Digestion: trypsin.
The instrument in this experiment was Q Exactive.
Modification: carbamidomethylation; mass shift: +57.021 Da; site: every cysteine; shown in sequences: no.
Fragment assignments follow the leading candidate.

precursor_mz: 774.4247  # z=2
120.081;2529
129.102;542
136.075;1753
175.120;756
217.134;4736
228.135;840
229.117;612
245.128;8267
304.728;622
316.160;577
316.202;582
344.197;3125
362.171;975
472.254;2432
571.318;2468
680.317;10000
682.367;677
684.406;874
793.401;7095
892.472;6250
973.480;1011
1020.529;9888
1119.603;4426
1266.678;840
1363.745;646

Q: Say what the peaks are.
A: 120.081: Imm-F; 175.120: y1; 217.134: int PF-CO; 228.135: int VQ; 245.128: int PF; 344.197: int PFV; 472.254: int PFVQ; 680.317: y5; 682.367: y11++; 684.406: int PFVQVL; 793.401: y6; 892.472: y7; 1020.529: y8; 1119.603: y9; 1266.678: y10; 1363.745: y11

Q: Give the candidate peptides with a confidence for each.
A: LAPFVQVLPFCTR (99%)

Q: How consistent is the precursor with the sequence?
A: Expected m/z 774.4238; deviation +1.2 ppm.

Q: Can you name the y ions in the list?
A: y1, y5, y6, y7, y8, y9, y10 and y11.